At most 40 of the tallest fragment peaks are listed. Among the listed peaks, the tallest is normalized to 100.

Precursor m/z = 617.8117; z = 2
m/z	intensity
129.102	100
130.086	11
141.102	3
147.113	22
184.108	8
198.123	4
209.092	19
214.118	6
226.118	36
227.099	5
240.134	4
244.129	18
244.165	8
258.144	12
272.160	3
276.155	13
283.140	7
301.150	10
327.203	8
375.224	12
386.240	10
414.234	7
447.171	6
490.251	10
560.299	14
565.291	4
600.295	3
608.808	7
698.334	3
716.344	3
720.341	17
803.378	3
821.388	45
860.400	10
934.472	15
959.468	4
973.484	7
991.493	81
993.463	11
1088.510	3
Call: DKGLSTE[Methyl]DVEK
Match probability: 80%
Lower-ranked matches: DKGLSTED[Methyl]VEK (5%); something unlisted (15%)
Assigned peaks (first sequence): 129.10 [y(1)-H2O] | 130.09 [y(1)-NH3] | 147.11 [y(1)] | 226.12 [b(2)-H2O] | 227.10 [b(2)-NH3] | 244.13 [b(2)] | 258.14 [y(2)-H2O] | 276.16 [y(2)] | 283.14 [b(3)-H2O] | 301.15 [b(3)] | 375.22 [y(3)] | 386.24 [a(4)] | 414.23 [b(4)] | 447.17 [internal STE[Methyl]D] | 490.25 [y(4)] | 560.30 [y(10)^2] | 608.81 [p-H2O^2] | 716.34 [y(6)-H2O] | 803.38 [y(7)-H2O] | 821.39 [y(7)] | 860.40 [b(8)] | 934.47 [y(8)] | 959.47 [b(9)] | 973.48 [y(9)-H2O] | 991.49 [y(9)] | 1088.51 [b(10)]

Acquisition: The sample: organism: Metallosphaera javensis and Candidatus Micrarchaeota ARM-1; material: whole cells; treatment: co-culture with symbiont ARM-1. Peptides were generated by digestion with trypsin. Which instrument and fragmentation? Orbitrap Exploris 480 and HCD.